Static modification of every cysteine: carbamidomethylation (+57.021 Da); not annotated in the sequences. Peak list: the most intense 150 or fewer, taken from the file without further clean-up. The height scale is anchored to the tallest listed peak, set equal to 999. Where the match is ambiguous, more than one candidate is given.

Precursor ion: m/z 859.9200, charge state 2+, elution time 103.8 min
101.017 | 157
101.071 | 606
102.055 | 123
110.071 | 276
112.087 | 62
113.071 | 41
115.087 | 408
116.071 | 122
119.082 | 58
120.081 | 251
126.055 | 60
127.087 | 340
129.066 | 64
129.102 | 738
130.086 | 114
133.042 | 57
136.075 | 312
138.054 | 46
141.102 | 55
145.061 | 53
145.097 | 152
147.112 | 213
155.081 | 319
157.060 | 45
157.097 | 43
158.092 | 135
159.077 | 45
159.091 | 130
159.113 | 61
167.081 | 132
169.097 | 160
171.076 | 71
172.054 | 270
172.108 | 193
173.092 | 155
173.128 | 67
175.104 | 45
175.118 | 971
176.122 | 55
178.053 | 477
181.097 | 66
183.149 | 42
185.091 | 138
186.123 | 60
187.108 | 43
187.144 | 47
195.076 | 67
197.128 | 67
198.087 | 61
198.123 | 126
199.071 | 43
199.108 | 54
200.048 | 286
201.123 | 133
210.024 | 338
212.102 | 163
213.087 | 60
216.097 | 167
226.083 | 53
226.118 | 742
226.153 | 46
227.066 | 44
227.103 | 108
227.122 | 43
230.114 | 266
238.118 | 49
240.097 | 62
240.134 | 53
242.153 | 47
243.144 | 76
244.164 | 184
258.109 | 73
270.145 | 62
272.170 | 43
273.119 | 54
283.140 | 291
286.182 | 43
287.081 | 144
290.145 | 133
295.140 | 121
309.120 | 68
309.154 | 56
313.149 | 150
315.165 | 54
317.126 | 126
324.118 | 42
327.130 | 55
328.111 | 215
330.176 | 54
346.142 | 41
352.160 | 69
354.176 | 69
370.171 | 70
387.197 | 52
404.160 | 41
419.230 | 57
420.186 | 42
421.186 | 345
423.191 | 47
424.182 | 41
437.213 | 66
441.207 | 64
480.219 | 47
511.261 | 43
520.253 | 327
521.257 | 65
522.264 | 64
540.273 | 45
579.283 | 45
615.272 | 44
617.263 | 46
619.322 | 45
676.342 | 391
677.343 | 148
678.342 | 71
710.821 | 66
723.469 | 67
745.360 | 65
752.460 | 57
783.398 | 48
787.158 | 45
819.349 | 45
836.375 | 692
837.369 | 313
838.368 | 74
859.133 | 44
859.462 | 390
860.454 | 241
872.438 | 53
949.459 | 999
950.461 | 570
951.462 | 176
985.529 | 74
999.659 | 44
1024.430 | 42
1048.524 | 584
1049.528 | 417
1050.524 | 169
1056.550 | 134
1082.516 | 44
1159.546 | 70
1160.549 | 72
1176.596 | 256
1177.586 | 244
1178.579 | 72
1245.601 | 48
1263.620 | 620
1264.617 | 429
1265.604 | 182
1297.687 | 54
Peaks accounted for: 101.071 immonium Q, 112.087 immonium R-NH3, 133.042 immonium C(cam), 145.097 a2, 155.081 b2-H2O, 158.092 y1-NH3, 173.092 b2, 175.118 y1, 176.122 y1 iso1, 212.102 b3-H2O, 226.118 internal AGP, 230.114 b3, 273.119 y2-NH3, 283.140 internal GPQ, 290.145 y2, 295.140 internal PQS-H2O, 309.154 b4-H2O, 313.149 internal PQS, 315.165 internal SQV, 317.126 internal CGV, 346.142 internal VMD, 354.176 internal AGPQ, 370.171 internal GPQS, 404.160 y3-NH3, 421.186 y3, 437.213 b5-H2O, 441.207 internal PQSQ, 520.253 y4, 521.257 y4 iso1, 540.273 internal PQSQV, 619.322 y5, 676.342 y6, 677.343 y6 iso1, 678.342 y6 iso2, 819.349 y7-NH3, 836.375 y7, 949.459 y8, 950.461 y8 iso1, 951.462 y8 iso2, 1048.524 y9, 1049.528 y9 iso1, 1050.524 y9 iso2, 1245.601 y11-H2O, 1263.620 y11, 1264.617 y11 iso1
Putative IDs:
1. TAGPQSQVLCGVVMDR with an M+1 precursor - 85%
2. none of these - 15%
Modified residues: only the fixed ones
Theoretical neutral mass: 1716.8287 Da
Cleavages seen: 12 of 15
Source protein: Alpha-adducin (ADD1, P35611)
Position in protein: 516-531
Species: Homo sapiens
Observed mass: 1717.825 Da (M+1 peak)

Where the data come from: The specimen is from Homo sapiens. Conditions of this sample: material: peripheral blood mononuclear cells; treatment: inflammatory stimulation; extract: cytoplasmic protein fraction; method: Q Exactive, shotgun LC-MS/MS. Enzymatic digestion was performed using trypsin. Fragmentation by HCD.